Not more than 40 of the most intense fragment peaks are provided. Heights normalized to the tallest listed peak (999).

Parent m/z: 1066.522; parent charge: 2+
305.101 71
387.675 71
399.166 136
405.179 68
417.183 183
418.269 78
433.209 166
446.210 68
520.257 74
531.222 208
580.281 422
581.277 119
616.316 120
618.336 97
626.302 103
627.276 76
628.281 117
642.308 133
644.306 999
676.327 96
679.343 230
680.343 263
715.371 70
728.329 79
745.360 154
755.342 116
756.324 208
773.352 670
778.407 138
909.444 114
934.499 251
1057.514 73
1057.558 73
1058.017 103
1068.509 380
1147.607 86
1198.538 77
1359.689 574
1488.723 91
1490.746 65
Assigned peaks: 642.308 (b6) | 680.343 (y13++) | 745.360 (a7) | 755.342 (b7-H2O) | 756.324 (b7-NH3) | 773.352 (b7) | 1057.514 (p-H2O++) | 1058.017 (p-NH3++) | 1359.689 (y13)
Best candidate: SVDKDPMLLSGTHVM[Oxidation]EGSGR (prob. 35%); else WMAEKAQEANRLNAENEK (prob. 10%)
More than one peptide fits the precursor and some of the fragments.

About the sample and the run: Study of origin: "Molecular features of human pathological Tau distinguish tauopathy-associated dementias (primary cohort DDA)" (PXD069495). Derived from Homo sapiens. Enzyme: trypsin. Instrument: timsTOF Pro.